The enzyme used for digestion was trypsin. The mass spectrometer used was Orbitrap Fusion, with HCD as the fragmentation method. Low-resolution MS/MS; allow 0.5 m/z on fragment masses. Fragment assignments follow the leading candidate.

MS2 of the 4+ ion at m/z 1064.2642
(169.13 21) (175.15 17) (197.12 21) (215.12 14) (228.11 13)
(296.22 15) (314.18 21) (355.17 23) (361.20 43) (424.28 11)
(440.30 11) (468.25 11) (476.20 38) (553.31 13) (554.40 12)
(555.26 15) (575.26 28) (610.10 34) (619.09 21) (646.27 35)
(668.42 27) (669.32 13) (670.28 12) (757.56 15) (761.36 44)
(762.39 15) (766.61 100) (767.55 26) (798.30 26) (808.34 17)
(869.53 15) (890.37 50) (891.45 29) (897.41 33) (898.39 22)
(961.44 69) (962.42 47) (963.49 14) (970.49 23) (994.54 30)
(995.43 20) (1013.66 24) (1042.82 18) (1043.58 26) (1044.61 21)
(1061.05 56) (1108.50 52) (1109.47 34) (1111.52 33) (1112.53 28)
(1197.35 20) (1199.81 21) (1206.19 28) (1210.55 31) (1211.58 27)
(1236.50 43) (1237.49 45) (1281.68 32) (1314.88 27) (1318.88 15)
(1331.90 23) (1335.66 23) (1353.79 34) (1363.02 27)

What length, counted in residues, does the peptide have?
A total of 40 residues.

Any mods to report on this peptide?
Yes, it carries oxidation on M31.

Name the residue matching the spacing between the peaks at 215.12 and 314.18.
Peak-to-peak difference 99.06; matches valine (V), residue mass 99.07.

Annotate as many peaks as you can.
175.15 [y1 +R] | 361.20 [y3 +GE] | 476.20 [y4 +D] | 575.26 [y5 +V] | 646.27 [y6 +A] | 761.36 [y7 +D] | 890.37 [y8 +E] | 961.44 [y9 +A] | 1108.50 [y10 +M(ox)] | 1236.50 [y11 +Q] | 1335.66 [y12 +V] | 766.61 [y14^2+ +PV] | 215.12 [b2 +VD] | 314.18 [b3 +V] | 553.31 [b6 +PAA] | 1111.52 [b11] | 1210.55 [b12 +V] | 1318.88 [b25^2+] | 197.12 [b2-18] | 296.22 [b3-18] | 668.42 [y12^2+ or b7] | 762.39 [y7 isotope] | 891.45 [y8 isotope] | 962.42 [y9 isotope] | 1109.47 [y10 isotope] | 1112.53 [b11 isotope] | 1211.58 [b12 isotope]

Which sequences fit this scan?
VDVPAADLSDQVPDTDSETRIILQGSPVVQM(ox)AEDAVDGER
Chance of being right: 99%
Runners-up: none in contention

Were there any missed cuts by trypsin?
1 missed: after R20.

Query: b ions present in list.
b2, b3, b6, b11, b12 and b25.

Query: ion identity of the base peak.
m/z 766.61 is y14^2+: the last 14 residues (PVVQMAEDAVDGER), charge 2+.

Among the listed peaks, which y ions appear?
y1, y3, y4, y5, y6, y7, y8, y9, y10, y11, y12 and y14.